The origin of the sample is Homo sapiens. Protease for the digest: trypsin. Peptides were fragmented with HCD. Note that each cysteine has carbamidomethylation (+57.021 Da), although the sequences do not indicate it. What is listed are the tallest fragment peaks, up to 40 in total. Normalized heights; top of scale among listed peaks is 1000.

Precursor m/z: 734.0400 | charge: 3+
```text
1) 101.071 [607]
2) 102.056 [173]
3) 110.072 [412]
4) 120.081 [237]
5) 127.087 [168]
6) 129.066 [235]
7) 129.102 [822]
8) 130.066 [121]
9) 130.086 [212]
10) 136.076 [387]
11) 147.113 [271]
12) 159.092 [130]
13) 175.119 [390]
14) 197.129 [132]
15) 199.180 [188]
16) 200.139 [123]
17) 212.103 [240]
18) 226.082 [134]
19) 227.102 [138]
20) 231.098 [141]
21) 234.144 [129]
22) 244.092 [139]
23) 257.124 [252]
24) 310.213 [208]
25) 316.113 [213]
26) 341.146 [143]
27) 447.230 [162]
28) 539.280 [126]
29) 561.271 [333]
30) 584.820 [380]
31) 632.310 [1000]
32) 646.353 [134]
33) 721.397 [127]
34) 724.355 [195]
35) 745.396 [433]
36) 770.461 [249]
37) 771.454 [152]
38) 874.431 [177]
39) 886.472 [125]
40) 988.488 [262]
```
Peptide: KKVWLDPN(+0.98)ETNEIANANSR - 75%; or KKVWLDPNETN(+0.98)EIANANSR - 15%; or KKVWLDPNETNEIANANSR with an M+1 precursor - 10%
From protein: Large ribosomal subunit protein eL19 (RPL19, P84098); Position in protein: 20-38; Protein's organism: Homo sapiens; Neutral mass: 2199.098 Da
Matched peaks for the first candidate: 102.056 -> imm(E), 129.102 -> b2^2, 159.092 -> imm(W), 175.119 -> y1, 257.124 -> int ANA, 447.230 -> y4, 561.271 -> y5, 632.310 -> y6, 745.396 -> y7, 770.461 -> b6, 874.431 -> y8, 988.488 -> y9